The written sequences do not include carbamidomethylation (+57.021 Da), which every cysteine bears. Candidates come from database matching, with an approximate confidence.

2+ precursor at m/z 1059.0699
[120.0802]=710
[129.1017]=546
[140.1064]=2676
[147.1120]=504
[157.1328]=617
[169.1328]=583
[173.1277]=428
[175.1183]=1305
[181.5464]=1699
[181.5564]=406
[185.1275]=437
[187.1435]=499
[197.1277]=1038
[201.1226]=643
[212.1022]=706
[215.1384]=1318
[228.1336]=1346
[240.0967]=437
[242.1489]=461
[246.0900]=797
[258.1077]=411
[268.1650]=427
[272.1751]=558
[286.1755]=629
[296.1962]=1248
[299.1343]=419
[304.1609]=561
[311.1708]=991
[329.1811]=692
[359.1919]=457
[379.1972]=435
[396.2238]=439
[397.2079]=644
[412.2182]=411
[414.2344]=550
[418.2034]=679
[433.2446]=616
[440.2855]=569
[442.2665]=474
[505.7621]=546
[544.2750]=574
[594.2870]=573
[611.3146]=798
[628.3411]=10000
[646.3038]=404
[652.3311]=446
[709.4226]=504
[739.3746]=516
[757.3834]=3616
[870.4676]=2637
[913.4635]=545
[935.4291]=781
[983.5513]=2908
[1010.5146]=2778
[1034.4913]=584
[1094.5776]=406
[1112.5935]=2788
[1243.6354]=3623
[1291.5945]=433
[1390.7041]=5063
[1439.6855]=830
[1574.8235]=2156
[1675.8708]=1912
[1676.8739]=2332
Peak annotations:
y5: 628.34
y11: 1390.70
y10: 1243.64
y6: 757.38
y8: 983.55
y9: 1112.59
y7: 870.47
y13 M+1: 1676.87
y12: 1574.82
y13: 1675.87
internal VQ: 228.13
b2: 215.14
y1: 175.12
b3-18: 296.20
b2-18: 197.13
internal TVQ-18: 311.17
y5-17: 611.31
imm(F): 120.08
internal TVQ: 329.18
y3: 418.20
internal TV: 201.12
internal TK[+56.0262]: 286.18
internal TK[+56.0262]F: 433.24
y2: 304.16
internal QTK[+56.0262]: 414.23
y6-18: 739.37
b6-18: 709.42
a2: 187.14
b4: 442.27
internal QTK[+56.0262]-18: 396.22
internal TV-28: 173.13
internal TK[+56.0262]-18: 268.17
y9-18: 1094.58
Rank 1: LTVQTK[+56.0262]FMELLEPLNER, 90%
Modifications: propionylation on K6; Molecular formula: C95H157N23O29S; Error: +0.7 ppm; Explained intensity: 71%; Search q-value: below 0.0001; Species: Homo sapiens; Measured neutral mass: 2116.125 Da

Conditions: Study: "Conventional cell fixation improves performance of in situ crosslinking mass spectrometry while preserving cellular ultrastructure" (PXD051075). Species listed for the study: Escherichia coli and Homo sapiens. Experimental condition: strain: A549; material: cells; treatment: 4% formaldehyde fixation; dose: 1 mM labeling reagent; time: 30 min labeling; medium: Ham's F-12K with 10% FBS. The proteins underwent trypsin digestion. Acquisition: HCD on Orbitrap Eclipse.